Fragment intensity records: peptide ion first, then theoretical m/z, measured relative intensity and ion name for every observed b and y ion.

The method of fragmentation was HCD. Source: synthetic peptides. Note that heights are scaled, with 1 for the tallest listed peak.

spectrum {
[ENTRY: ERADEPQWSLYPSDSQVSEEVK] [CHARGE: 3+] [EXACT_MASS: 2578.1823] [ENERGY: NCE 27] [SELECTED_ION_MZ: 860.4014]
Product m/z  norm. int.  assignment
147.113  0.03  y1
246.181  0.04  y2
349.659  0.01  b6^2
375.224  0.02  y3
413.688  0.06  b7^2
472.215  0.03  b4
504.266  0.02  y4
506.728  0.14  b8^2
550.244  0.19  b9^2
591.298  0.10  y5
601.258  0.11  b5
602.788  0.56  y11^2
606.786  0.09  b10^2
684.320  0.20  y12^2
688.318  0.11  b11^2
690.367  0.04  y6
698.310  0.01  b6
736.844  0.01  b12^2
818.425  0.01  y7
826.369  0.23  b7
877.418  0.01  y15^2
905.457  0.07  y8
989.973  0.01  y17^2
1012.448  0.05  b8
1020.484  0.05  y9
1099.480  0.09  b9
1107.516  0.09  y10
1204.569  1.00  y11
1212.564  0.30  b10
1367.633  0.19  y12
1375.628  0.21  b11
1480.717  0.03  y13
1567.749  0.02  y14
}

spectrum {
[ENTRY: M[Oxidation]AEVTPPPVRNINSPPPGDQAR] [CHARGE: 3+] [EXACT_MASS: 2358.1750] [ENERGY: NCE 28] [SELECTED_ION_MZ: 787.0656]
Product m/z  norm. int.  assignment
219.080  0.18  b2
348.122  0.16  b3
374.215  0.03  y3
419.214  0.07  y8^2
447.191  0.08  b4
548.238  0.08  b5
837.421  0.04  y8
857.953  0.08  y16^2
906.479  1.00  y17^2
907.467  0.20  b17^2
924.453  0.03  y9
957.003  0.50  y18^2
1006.537  0.20  y19^2
1038.496  0.02  y10
1071.059  0.10  y20^2
1106.577  0.03  y21^2
}

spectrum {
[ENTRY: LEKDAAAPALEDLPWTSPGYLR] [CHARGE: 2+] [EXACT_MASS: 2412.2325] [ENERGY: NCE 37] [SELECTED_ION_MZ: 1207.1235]
Product m/z  norm. int.  assignment
175.119  0.18  y1
243.134  0.11  b2
288.203  0.03  y2
371.229  0.03  b3
486.256  0.20  b4
557.293  0.14  b5
605.341  0.35  y5
628.330  0.14  b6
692.373  0.20  y6
699.367  0.14  b7
793.420  0.11  y7
979.500  0.07  y8
1076.552  0.73  y9
1189.636  1.00  y10
1304.663  0.16  y11
1433.706  0.13  y12
1434.747  0.06  b14
1546.790  0.11  y13
1617.827  0.08  y14
1714.880  0.76  y15
1785.917  0.11  y16
1856.954  0.04  y17
1927.991  0.04  y18
}

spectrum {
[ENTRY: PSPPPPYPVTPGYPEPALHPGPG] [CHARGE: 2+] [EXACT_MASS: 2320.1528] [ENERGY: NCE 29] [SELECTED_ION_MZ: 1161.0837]
Product m/z  norm. int.  assignment
173.092  0.05  y2
185.092  0.05  b2
282.145  0.05  b3
327.166  0.21  y4
379.198  0.04  b4
464.225  0.03  y5
745.399  0.07  y8
971.989  0.28  y19^2
998.004  0.04  b19^2
1020.515  0.21  y20^2
1033.535  0.25  b10
1069.041  1.00  y21^2
1288.632  0.08  y13
1585.801  0.08  y16
1673.821  0.06  b16
1942.970  0.04  y19
}

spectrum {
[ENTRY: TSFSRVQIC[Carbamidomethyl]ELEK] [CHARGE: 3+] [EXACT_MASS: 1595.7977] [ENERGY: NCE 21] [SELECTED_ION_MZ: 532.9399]
Product m/z  norm. int.  assignment
147.113  0.02  y1
189.087  0.22  b2
336.155  0.01  b3
396.202  0.01  y6^2
403.711  0.02  b7^2
460.253  0.01  b8^2
509.766  0.01  y8^2
587.816  0.02  y9^2
604.790  0.01  b10^2
631.332  0.23  y10^2
661.332  0.01  b11^2
678.313  0.02  y5
704.866  1.00  y11^2
748.382  0.26  y12^2
791.397  0.03  y6
806.416  0.02  b7
}

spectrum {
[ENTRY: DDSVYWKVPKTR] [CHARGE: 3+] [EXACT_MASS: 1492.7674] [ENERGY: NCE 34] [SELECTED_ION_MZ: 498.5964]
Product m/z  norm. int.  assignment
175.119  0.14  y1
202.634  0.01  y3^2
231.061  0.49  b2
251.161  0.23  y4^2
276.167  0.06  y2
300.695  0.05  y5^2
318.093  0.22  b3
364.742  0.12  y6^2
404.262  0.07  y3
417.162  0.04  b4
457.782  0.31  y7^2
501.314  1.00  y4
539.314  0.61  y8^2
580.225  0.02  b5
588.848  0.15  y9^2
600.383  0.37  y5
632.364  0.28  y10^2
689.878  0.05  y11^2
728.478  0.29  y6
766.304  0.01  b6
914.557  0.08  y7
993.468  0.01  b8
1077.620  0.03  y8
}

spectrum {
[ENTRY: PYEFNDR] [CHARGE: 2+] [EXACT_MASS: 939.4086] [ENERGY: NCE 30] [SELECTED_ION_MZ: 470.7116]
Product m/z  norm. int.  assignment
175.119  0.19  y1
261.123  0.19  b2
290.146  0.02  y2
390.166  0.07  b3
404.189  0.06  y3
422.185  0.01  y6^2
537.234  0.01  b4
551.257  0.37  y4
680.300  0.87  y5
766.304  0.01  b6
843.363  1.00  y6
}

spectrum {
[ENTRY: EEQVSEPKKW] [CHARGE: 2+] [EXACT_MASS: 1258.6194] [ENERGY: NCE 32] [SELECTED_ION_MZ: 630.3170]
Product m/z  norm. int.  assignment
205.097  0.18  y1
259.092  0.18  b2
333.192  0.45  y2
387.151  0.46  b3
387.711  0.03  y6^2
437.245  0.03  y7^2
461.287  0.08  y3
486.219  0.08  b4
501.274  0.12  y8^2
528.272  0.04  b9^2
558.340  1.00  y4
565.796  0.06  y9^2
573.251  0.01  b5
687.382  0.13  y5
702.294  0.02  b6
774.414  0.87  y6
873.483  0.45  y7
1001.541  0.17  y8
1055.537  0.11  b9
}

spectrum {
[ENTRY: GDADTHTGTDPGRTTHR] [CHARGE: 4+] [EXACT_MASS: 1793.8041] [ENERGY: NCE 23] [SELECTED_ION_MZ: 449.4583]
Product m/z  norm. int.  assignment
173.056  0.17  b2
175.119  0.01  y1
244.093  0.02  b3
275.488  0.01  y7^3
412.728  0.66  y7^2
413.226  0.26  y3
445.889  0.02  y12^3
479.571  0.20  y13^3
517.913  0.27  y14^3
520.765  0.02  y9^2
541.593  1.00  y15^3
549.276  0.03  y10^2
579.935  0.05  y16^3
599.800  0.04  y11^2
}

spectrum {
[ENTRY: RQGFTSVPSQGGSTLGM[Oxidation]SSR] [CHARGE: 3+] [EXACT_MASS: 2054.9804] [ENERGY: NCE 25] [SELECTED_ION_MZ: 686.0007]
Product m/z  norm. int.  assignment
175.119  0.01  y1
262.151  0.01  y2
333.666  0.01  y6^2
339.172  0.01  b6^2
349.183  0.04  y3
384.189  0.01  y7^2
388.706  0.02  b7^2
427.705  0.01  y8^2
437.233  0.02  b8^2
456.216  0.01  y9^2
480.749  0.01  b9^2
484.727  0.02  y10^2
496.218  0.03  y4
544.778  0.01  b10^2
548.756  0.03  y11^2
553.240  0.26  y5
573.289  0.04  b11^2
590.305  0.02  b5
592.272  0.01  y12^2
601.799  0.02  b12^2
640.799  0.66  y13^2
645.315  0.01  b13^2
666.324  0.11  y6
677.337  0.13  b6
690.333  0.02  y14^2
695.839  0.01  b14^2
752.381  0.01  b15^2
767.372  0.09  y7
776.405  1.00  b7
780.892  0.01  b16^2
854.404  0.06  y8
854.410  0.06  b17^2
873.458  0.01  b8
911.425  0.09  y9
950.447  0.02  y19^2
960.490  0.06  b9
968.447  0.24  y10
1088.548  0.05  b10
1096.505  0.03  y11
1145.570  0.02  b11
1183.537  0.04  y12
1202.591  0.02  b12
1280.590  0.10  y13
1289.623  0.01  b13
1390.671  0.01  b14
}